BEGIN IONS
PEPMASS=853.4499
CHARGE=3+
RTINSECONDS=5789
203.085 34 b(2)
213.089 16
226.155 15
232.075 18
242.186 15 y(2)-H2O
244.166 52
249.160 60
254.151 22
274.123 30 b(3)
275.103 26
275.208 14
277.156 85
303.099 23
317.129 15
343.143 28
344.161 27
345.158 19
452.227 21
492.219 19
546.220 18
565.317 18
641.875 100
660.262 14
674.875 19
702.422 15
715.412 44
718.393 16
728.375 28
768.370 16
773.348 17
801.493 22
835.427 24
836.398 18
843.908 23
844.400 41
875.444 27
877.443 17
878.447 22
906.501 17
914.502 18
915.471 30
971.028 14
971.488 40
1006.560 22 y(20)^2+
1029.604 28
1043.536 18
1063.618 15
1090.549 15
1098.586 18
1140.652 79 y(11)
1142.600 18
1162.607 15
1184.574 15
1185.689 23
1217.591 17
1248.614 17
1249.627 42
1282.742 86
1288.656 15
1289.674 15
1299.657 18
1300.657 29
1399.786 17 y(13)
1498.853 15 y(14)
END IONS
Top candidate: MAAC(+57.02)LAAGNTVVMKPAAVC(+57.02)PLTALK
Est. probability: 0.90
Modifications: carbamidomethylation on C4 and carbamidomethylation on C19; Elemental formula: C110H192N30O31S4; Backbone bonds with an ion: 6 of 24; Species: Bombyx mori; Measured neutral mass: 2557.328 Da; Order not fixed by the main ion series: M1-A2, C4-L5, A6-V11, M13-K14, P15-K25

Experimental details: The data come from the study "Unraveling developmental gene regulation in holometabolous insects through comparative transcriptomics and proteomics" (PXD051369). The origin of the sample is Bombyx mori. The sample: material: whole animal; time: pupa, day 3 post-pupation; stage: pupa. Protease: trypsin. Which instrument and fragmentation? Orbitrap Exploris 480 and HCD.